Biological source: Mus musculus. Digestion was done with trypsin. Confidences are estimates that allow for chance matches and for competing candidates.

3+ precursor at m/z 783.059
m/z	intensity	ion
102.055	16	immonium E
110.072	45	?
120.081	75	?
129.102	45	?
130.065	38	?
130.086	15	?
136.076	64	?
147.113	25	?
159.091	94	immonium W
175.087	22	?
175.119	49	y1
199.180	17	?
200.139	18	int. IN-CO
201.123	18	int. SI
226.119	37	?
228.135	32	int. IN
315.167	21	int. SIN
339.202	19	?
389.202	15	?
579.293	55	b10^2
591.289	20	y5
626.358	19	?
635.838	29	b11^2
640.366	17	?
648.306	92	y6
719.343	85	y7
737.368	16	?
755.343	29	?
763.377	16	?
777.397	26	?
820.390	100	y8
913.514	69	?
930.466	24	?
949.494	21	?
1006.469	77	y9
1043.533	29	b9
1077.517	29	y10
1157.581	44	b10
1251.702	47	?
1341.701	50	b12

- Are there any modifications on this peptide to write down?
  Reportable modification: yes; deamidation on N2.

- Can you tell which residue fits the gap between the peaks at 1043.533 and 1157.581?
  Observed difference: 114.048. Matching residue: asparagine (N). Residue mass: 114.043.

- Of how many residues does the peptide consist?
  21 residues.

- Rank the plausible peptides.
  VN(+0.98)ERIETSINLAWTAGSNNTR (85%); or other (15%)

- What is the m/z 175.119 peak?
  The ion y1 gives the peak at m/z 175.119; it corresponds to the last residue (R), charge 1+.

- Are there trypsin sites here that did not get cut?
  Missed after R4; count 1.

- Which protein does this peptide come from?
  Non-selective voltage-gated ion channel VDAC3 (Vdac3, Q60931), residues 198 to 218.

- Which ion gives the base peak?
  Assignment for m/z 820.390: y8, i.e. the last 8 residues (TAGSNNTR), charge 1+.